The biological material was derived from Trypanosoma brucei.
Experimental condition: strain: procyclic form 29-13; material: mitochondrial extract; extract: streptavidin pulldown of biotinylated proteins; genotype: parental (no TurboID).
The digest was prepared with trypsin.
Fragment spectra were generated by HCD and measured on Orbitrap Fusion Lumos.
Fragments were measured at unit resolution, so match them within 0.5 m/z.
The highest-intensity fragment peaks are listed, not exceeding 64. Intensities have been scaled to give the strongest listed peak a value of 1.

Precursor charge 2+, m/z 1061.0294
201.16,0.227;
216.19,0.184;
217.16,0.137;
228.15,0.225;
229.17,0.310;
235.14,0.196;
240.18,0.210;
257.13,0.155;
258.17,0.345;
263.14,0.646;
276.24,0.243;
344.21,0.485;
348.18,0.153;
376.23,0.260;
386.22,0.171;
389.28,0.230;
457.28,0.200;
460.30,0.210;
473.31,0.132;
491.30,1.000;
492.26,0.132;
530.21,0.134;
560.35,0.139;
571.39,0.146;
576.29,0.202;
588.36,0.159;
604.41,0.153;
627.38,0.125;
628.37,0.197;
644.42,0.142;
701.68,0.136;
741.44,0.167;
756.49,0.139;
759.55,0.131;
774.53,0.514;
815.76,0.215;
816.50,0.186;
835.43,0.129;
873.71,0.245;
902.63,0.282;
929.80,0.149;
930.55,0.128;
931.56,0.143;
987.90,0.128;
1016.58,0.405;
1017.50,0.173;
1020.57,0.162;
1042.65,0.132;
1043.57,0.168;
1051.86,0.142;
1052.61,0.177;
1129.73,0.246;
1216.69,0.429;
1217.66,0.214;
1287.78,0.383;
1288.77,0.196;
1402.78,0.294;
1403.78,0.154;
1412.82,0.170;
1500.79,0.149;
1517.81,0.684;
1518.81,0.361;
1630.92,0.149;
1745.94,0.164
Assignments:
- b4, 491.30
- y14, 1517.81
- b2, 263.14
- y7, 774.53
- y11, 1216.69
- y9, 1016.58
- y12, 1287.78
- y14 13C, 1518.81
- y2-H2O, 258.17
- y13, 1402.78
- y8, 902.63
- b3, 376.23
- y10, 1129.73
- y16++, 873.71
- y2, 276.24
- y3, 389.28
- y11 13C, 1217.66
- y4, 460.30
- a5, 576.29
- a2, 235.14
- y12 13C, 1288.77
- y9 13C, 1017.50
- y16, 1745.94
- y5, 588.36
- y13 13C, 1403.78
- b5, 604.41
- a3, 348.18
- y14-NH3, 1500.79
- y15, 1630.92
- y5-NH3, 571.39
- y12++, 644.42
- y7-H2O, 756.49
- b4 13C, 492.26
- b4-H2O, 473.31
- y14++, 759.55
Match: FDLDIDDASLNKGQ[Deamidated]QALEK - high, 85%; else FDLDIDDASLNKGQQ[Deamidated]ALEK - very low, 10%
The site of the modification is ambiguous.
Mods: deamidation on Q14 | Elemental formula: C91H145N23O35 | Mass error: +8.0 ppm | Share of listed intensity explained: 65% | Bonds covered: 15 of 18 | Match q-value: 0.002 | Order not fixed by the main ion series: F1-D2, G13-Q14, E18-K19